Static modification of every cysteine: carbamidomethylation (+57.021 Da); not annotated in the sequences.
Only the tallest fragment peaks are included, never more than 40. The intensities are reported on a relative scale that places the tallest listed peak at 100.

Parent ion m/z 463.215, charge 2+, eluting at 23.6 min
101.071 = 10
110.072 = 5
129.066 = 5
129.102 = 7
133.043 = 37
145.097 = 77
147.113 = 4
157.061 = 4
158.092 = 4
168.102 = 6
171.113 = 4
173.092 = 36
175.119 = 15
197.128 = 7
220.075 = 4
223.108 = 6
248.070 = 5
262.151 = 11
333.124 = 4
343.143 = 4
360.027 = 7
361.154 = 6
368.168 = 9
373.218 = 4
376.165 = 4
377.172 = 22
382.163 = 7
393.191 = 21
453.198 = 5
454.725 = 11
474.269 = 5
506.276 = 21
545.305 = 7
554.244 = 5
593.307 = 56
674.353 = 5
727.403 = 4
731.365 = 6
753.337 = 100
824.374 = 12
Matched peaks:
y1: 175.119
y2: 262.151
y3: 393.191
y4: 506.276
y5: 593.307
y6: 753.337
y6++: 377.172
y7: 824.374
b2: 173.092
b3: 333.124
y1-NH3: 158.092
y3-NH3: 376.165
y6-H2O++: 368.168
a2: 145.097
internal CS-CO: 220.075
internal CS: 248.070
internal CSL-H2O: 343.143
internal CSL: 361.154
imm C(cam): 133.043
Best hit: TACSLMSR
Assignment confidence: confident
Calculated monoisotopic mass: 924.4157 Da
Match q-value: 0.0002
Protein match: Uncharacterized protein (BN1205_001260, B6KHP1)
Residues: 1001-1008

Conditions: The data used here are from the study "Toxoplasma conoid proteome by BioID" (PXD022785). Taxon: Toxoplasma gondii RH. Sample conditions: strain: RH Δku80 TATi; material: tachyzoites; treatment: biotin; dose: 150 µM; time: 24 h; medium: ED1 medium in human foreskin fibroblasts; extract: streptavidin pulldown. The sample was digested using trypsin. Measured on Q Exactive.